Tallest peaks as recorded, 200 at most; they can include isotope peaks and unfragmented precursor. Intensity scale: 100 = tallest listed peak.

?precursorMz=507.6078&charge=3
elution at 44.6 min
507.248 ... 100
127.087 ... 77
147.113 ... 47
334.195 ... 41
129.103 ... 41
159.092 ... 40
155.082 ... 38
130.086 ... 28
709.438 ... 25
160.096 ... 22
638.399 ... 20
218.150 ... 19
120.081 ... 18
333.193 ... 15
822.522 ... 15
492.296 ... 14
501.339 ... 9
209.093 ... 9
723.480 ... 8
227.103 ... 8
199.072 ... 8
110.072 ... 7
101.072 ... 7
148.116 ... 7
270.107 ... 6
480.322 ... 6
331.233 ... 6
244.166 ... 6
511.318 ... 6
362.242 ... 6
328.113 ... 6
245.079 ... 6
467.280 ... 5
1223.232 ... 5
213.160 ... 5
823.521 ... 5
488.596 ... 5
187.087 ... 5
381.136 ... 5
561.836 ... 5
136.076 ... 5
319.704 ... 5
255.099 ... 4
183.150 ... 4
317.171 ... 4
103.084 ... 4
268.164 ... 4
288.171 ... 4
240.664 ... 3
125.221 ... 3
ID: GPEDTAQLAHAVLAK, probability 99%
PTMs: none; Error: +1.4 ppm; Bonds covered: 9 of 14; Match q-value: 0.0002; Organism: Homo sapiens; Order not shown by the fragments: G1-P2, E3-D4, T5-Q7, A11-V12
Peak annotations:
immonium Q: 101.072
immonium H: 110.072
a2: 127.087
y1-H2O: 129.103
y1-NH3: 130.086
y1: 147.113
y1 isotope: 148.116
b2: 155.082
int(PE-H2O): 209.093
int(VL): 213.160
y2: 218.150
int(PE): 227.103
int(ED): 245.079
y6++: 319.704
y3: 331.233
y9-NH3++: 467.280
y5: 501.339
y11++: 561.836
y6: 638.399
y7: 709.438
y8: 822.522
y8 isotope: 823.521

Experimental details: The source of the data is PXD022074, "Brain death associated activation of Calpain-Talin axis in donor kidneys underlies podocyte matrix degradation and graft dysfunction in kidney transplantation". Origin (species): Homo sapiens. Recorded for this sample: run type: fraction series; material: kidney cortex biopsy, pooled; fraction: gel slice 11. The sample was digested using trypsin. The spectra were recorded on Q Exactive HF.